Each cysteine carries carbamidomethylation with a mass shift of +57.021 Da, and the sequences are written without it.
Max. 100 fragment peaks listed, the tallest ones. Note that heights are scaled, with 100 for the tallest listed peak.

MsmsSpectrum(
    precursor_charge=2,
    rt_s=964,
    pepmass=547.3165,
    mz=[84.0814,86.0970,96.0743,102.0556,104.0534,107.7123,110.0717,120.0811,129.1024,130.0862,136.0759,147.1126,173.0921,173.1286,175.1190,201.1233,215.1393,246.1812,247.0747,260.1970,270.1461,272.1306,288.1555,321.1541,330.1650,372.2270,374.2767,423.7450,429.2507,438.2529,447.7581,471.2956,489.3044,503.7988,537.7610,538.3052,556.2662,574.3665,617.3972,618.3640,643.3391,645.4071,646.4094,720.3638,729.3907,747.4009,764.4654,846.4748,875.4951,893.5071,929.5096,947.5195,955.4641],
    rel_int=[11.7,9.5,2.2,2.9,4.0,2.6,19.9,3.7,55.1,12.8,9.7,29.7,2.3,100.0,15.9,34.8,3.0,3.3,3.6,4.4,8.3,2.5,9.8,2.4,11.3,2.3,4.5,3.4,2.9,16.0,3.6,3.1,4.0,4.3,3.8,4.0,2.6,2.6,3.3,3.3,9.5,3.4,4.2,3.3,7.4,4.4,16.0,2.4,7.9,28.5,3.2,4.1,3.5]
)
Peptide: SIEFKDKVK (confidence 0.99)
Modified residues: none
Chemical formula: C50H84N12O15
Backbone bonds with an ion: 8 of 8
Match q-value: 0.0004
Annotation: 84.0814 (imm(K-17)); 86.0970 (imm(L/I)); 102.0556 (imm(E)); 120.0811 (imm(F)); 129.1024 (y1-18); 130.0862 (y1-17); 147.1126 (y1); 173.1286 (a2); 201.1233 (b2); 246.1812 (y2); 330.1650 (b3); 372.2270 (KDK internal); 374.2767 (y3); 438.2529 (y7-18(2+)); 471.2956 (y4-18); 489.3044 (y4); 503.7988 (y8(2+)); 538.3052 (prec-18(2+)); 617.3972 (y5); 764.4654 (y6); 875.4951 (y7-18); 893.5071 (y7); 929.5096 (b8-18); 947.5195 (b8)

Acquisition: Protein cleavage by trypsin. The instrument used was Q Exactive HF.